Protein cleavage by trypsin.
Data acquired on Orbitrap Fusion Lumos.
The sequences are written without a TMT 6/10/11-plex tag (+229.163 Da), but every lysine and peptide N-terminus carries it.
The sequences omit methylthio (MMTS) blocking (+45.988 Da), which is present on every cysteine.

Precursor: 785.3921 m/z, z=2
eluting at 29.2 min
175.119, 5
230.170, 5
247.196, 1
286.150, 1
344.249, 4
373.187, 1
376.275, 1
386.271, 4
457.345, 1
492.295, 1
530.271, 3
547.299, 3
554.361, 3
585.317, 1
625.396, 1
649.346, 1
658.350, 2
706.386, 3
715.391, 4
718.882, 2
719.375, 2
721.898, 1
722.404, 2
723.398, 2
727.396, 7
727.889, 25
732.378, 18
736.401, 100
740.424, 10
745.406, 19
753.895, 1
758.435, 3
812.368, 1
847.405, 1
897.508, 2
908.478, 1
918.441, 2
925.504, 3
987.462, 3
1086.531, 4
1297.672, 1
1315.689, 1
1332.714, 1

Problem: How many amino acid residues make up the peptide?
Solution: 11 residues long.

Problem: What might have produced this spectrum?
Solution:
1. RVS(ph)ADGQPFQR (99%)

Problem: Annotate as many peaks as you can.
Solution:
736.40  precursor-H3PO4(2+)
732.38  y6
740.42  b5-H3PO4
230.17  cleaved tag
175.12  y1
386.27  b1
1086.53  y10-H3PO4
554.36  b3-H3PO4
987.46  y9-H3PO4
925.50  b7-H3PO4
547.30  y4
530.27  y4-NH3
918.44  y8
649.35  b10-H3PO4(2+)
847.41  y7
457.35  a2
373.19  int QPF
286.15  y2-NH3
625.40  b4-H3PO4
585.32  b9-H3PO4(2+)